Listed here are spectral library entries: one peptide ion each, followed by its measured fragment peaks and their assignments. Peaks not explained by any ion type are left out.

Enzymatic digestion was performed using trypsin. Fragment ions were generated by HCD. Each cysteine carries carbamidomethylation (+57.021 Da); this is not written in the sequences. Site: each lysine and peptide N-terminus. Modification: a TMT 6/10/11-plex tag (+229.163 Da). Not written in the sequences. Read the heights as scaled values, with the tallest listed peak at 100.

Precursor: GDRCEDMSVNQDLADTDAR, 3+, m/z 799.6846
112.086/3.3 (imm R-NH3);
158.091/8.0 (y1-NH3);
175.118/22.3 (y1);
229.128/8.5 (y2-NH3);
230.169/6.3 (whole tag);
243.107/4.6 (int NQ);
246.154/100.0 (y2);
279.662/4.7 (b3²⁺);
358.133/5.3 (int NQD);
402.216/8.9 (b2);
424.197/6.1 (b5²⁺);
462.227/23.0 (y4);
481.710/69.6 (b6²⁺);
541.289/4.2 (b3-NH3);
547.230/8.8 (b7²⁺);
581.740/10.7 (b8-H2O²⁺);
590.746/27.3 (b8²⁺);
640.279/10.3 (b9²⁺);
648.289/17.8 (y6);
697.300/19.3 (b10²⁺);
701.318/5.2 (b4-NH3);
761.327/4.2 (b11²⁺);
761.374/27.8 (y7);
794.011/6.7 (prec-NH3³⁺);
809.836/3.8 (b12-H2O²⁺);
810.328/11.8 (b12-NH3²⁺);
818.841/49.6 (b12²⁺);
830.361/3.4 (b5-NH3);
875.382/3.9 (b13²⁺);
876.398/15.9 (y8);
945.386/17.0 (b6-NH3);
962.411/13.0 (b6);
968.413/6.5 (b15²⁺);
987.429/6.6 (y9-NH3);
1004.456/7.7 (y9);
1076.444/9.6 (b17²⁺);
1093.451/4.5 (b7);
1101.472/4.4 (y10-NH3);
1118.499/13.0 (y10);
1152.488/5.6 (a8);
1162.469/3.9 (b8-H2O);
1163.460/7.4 (b8-NH3);
1180.483/8.7 (b8);
1217.564/3.7 (y11);
1251.556/9.1 (a9);
1279.550/3.4 (b9);
1304.597/4.3 (y12);
1393.595/4.8 (b10);
1435.639/7.8 (y13);
1636.670/3.6 (b12)
Assignment confidence: secure, 99%

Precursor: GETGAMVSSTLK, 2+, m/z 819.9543
230.112/3.6 (int TGA);
230.169/100.0 (whole tag);
259.195/8.1 (a1);
287.190/16.0 (b1);
376.273/57.6 (y1);
388.237/20.5 (a2);
416.232/34.0 (b2);
489.282/5.6 (a3);
489.356/27.3 (y2);
517.278/19.4 (b3);
574.299/27.6 (b4);
590.403/18.6 (y3);
617.341/28.3 (a5);
645.336/67.5 (b5);
677.434/26.1 (y4);
746.455/5.2 (y5-H2O);
748.379/18.6 (a6);
764.466/46.3 (y5);
776.375/86.7 (b6);
810.949/24.0 (prec-H2O²⁺);
847.446/9.3 (a7);
857.434/2.7 (b7-H2O);
863.533/19.6 (y6);
875.443/49.5 (b7);
934.478/2.8 (a8);
944.464/5.0 (b8-H2O);
962.473/27.8 (b8);
994.574/18.5 (y7);
1021.513/4.1 (a9);
1031.494/14.6 (b9-H2O);
1049.503/15.8 (b9);
1065.608/7.3 (y8);
1122.553/6.4 (a10);
1132.542/19.2 (b10-H2O);
1150.552/16.1 (b10);
1223.672/13.1 (y10);
1235.644/4.1 (a11);
1245.633/4.6 (b11-H2O);
1263.637/11.9 (b11)
Assignment confidence: secure, 99%